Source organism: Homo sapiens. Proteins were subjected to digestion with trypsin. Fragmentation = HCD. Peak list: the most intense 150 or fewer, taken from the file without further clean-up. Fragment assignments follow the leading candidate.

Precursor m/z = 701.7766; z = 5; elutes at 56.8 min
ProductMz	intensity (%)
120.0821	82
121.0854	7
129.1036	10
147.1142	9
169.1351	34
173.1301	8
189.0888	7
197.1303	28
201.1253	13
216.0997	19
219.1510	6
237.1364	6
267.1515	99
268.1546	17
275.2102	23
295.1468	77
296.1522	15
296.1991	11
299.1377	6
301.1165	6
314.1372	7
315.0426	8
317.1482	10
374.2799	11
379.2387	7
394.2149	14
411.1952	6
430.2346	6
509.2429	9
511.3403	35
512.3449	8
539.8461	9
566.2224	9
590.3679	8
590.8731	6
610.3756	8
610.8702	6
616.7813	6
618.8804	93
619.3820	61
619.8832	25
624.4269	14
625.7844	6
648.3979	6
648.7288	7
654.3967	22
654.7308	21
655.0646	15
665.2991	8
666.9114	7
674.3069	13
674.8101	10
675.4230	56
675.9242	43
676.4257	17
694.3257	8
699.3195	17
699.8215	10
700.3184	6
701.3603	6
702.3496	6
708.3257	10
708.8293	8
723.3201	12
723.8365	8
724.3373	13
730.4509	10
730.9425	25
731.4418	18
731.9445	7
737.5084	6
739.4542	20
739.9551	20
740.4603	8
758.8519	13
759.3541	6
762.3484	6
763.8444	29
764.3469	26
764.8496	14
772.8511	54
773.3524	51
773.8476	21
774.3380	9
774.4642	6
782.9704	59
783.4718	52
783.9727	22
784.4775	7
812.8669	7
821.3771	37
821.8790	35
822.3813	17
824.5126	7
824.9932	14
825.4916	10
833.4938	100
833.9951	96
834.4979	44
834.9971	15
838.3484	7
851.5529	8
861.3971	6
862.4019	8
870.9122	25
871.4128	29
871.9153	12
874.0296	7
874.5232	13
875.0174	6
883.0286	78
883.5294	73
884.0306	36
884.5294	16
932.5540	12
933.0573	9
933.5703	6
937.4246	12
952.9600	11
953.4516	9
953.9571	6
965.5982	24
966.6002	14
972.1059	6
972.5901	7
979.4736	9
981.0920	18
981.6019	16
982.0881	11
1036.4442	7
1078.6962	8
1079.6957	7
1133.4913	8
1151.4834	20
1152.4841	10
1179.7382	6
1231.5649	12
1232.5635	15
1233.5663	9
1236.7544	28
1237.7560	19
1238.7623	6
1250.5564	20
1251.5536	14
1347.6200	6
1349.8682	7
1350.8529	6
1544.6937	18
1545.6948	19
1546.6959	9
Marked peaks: 147.1142 y1 +K; 275.2102 y2 +K; 374.2799 y3 +V; 511.3403 y4 +H; 624.4269 y5 +I; 737.5084 y6 +L; 851.5529 y7 +N; 965.5982 y8 +N; 539.8461 y9 2+ +I; 1179.7382 y10 +T; 590.3679 y10 2+; 1236.7544 y11 +G; 618.8804 y11 2+; 675.4230 y12 2+ +L; 739.4542 y13 2+ +Q; 782.9704 y14 2+ +S; 833.4938 y15 2+ +T; 883.0286 y16 2+ +V; 932.5540 y17 2+ +V; 981.0920 y18 2+ +P; 654.3967 y18 3+; 295.1468 b2 +FF; 394.2149 b3 +V; 509.2429 b4 +D; 694.3257 b6 +GQ; 979.4736 b8 +WV; 1231.5649 b10 +HD; 708.3257 b12 2+ +PS; 1544.6937 b13 +E; 772.8511 b13 2+; 821.3771 b14 2+ +P; 870.9122 b15 2+ +V; 129.1036 y1-H2O; 666.9114 y12-NH3 2+; 730.4509 y13-H2O 2+; 730.9425 y13-NH3 2+; 874.0296 y16-H2O 2+; 874.5232 y16-NH3 2+; 862.4019 b7-H2O; 699.3195 b12-H2O 2+; 763.8444 b13-H2O 2+; 812.8669 b14-NH3 2+; 267.1515 a2; 169.1351 internal-PV-CO; 173.1301 internal-VT-CO; 189.0888 internal-TS; 197.1303 internal-PV; 201.1253 internal-VT; 216.0997 internal-SQ; 237.1364 internal-VH; 296.1991 internal-PVV; 299.1377 internal-TSQ-H2O; 301.1165 internal-DGQ; 314.1372 internal-PSE; 317.1482 internal-TSQ; 430.2346 internal-TSQL; 120.0821 immonium F; 121.0854 immonium F isotope; 268.1546 a2 isotope; 296.1522 b2 isotope; 512.3449 y4 isotope; 590.8731 y10 2+ isotope; 619.3820 y11 2+ isotope; 619.8832 y11 2+ 2nd isotope; 654.7308 y18 3+ isotope; 655.0646 y18 3+ 2nd isotope; 675.9242 y12 2+ isotope; 676.4257 y12 2+ 2nd isotope; 699.8215 b12-H2O 2+ isotope; 700.3184 b12-H2O 2+ 2nd isotope; 708.8293 b12 2+ isotope; 731.4418 y13-NH3 2+ isotope; 731.9445 y13-NH3 2+ 2nd isotope; 739.9551 y13 2+ isotope; 740.4603 y13 2+ 2nd isotope; 764.3469 b13-H2O 2+ isotope; 764.8496 b13-H2O 2+ 2nd isotope; 773.3524 b13 2+ isotope; 773.8476 b13 2+ 2nd isotope; 783.4718 y14 2+ isotope; 783.9727 y14 2+ 2nd isotope; 784.4775 y14 2+ 3rd isotope; 821.8790 b14 2+ isotope; 822.3813 b14 2+ 2nd isotope; 833.9951 y15 2+ isotope; 834.4979 y15 2+ 2nd isotope; 834.9971 y15 2+ 3rd isotope; 871.4128 b15 2+ isotope; 871.9153 b15 2+ 2nd isotope; 875.0174 y16-NH3 2+ isotope; 883.5294 y16 2+ isotope; 884.0306 y16 2+ 2nd isotope; 884.5294 y16 2+ 3rd isotope; 933.0573 y17 2+ isotope; 966.6002 y8 isotope; 981.6019 y18 2+ isotope; 1232.5635 b10 isotope; 1233.5663 b10 2nd isotope; 1237.7560 y11 isotope; 1238.7623 y11 2nd isotope; 1545.6948 b13 isotope; 1546.6959 b13 2nd isotope
First choice: FFVDGQWVHDPSEPVVTSQLGTINNLIHVKK [very strong, 99%]
PTMs: none
Elemental formula: C161H246N42O46
Monoisotopic mass: 3503.8201 Da
Error: +7.5 ppm
Bonds covered: 25 of 30
From protein: 5'-AMP-activated protein kinase subunit beta-2 (PRKAB2, O43741)
Protein's organism: Homo sapiens
Measured neutral mass: 3503.847 Da